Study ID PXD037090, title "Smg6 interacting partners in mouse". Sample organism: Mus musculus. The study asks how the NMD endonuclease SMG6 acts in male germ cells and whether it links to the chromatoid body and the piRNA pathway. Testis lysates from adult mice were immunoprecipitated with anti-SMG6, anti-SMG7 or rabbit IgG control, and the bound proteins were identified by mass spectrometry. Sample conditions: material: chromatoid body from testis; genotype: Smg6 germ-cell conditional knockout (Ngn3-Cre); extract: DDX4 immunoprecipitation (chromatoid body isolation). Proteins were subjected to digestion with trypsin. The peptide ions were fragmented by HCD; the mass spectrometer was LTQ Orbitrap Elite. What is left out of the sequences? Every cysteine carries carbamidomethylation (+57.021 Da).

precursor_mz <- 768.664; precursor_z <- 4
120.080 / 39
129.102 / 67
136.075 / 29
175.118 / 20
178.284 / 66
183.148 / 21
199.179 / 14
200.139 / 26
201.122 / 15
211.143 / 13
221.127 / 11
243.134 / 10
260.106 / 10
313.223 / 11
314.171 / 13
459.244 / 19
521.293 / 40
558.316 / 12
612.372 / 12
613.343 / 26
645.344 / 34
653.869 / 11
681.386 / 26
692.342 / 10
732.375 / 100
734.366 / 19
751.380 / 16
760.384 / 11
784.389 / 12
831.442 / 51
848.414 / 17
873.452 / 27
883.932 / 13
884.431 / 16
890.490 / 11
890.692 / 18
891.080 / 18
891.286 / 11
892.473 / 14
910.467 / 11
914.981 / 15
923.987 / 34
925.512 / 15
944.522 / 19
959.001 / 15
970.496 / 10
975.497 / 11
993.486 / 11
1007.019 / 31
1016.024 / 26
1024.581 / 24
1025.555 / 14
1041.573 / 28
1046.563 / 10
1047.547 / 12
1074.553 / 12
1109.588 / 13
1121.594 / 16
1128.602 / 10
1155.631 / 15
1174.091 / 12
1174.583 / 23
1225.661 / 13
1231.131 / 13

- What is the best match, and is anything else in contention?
  AKLAEVLEAVMPHLDQTPSPLVSSVFHR
Certainty: 0.99

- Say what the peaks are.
  120.08,imm(F)
175.12,y1
183.15,int(PL-CO)
200.14,b2
211.14,int(PL)
243.13,int(LE)
313.22,b3
314.17,y5-H2O 2+
459.24,y3
521.29,y9 2+
558.32,y4
612.37,b6
613.34,y11 2+
645.34,y5
732.38,y6
831.44,y7
873.45,b16 2+
910.47,y16 2+
914.98,b17-H2O 2+
923.99,b17 2+
944.52,y8
959.00,y17 2+
1007.02,b19-H2O 2+
1016.02,b19 2+
1041.57,y9
1109.59,y20 2+
1128.60,y10
1155.63,b11
1174.09,y21 2+
1174.58,y21 2+ iso1
1225.66,y11

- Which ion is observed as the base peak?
  You are looking at y6 at m/z 732.375, which corresponds to the last 6 residues (SSVFHR), charge 1+.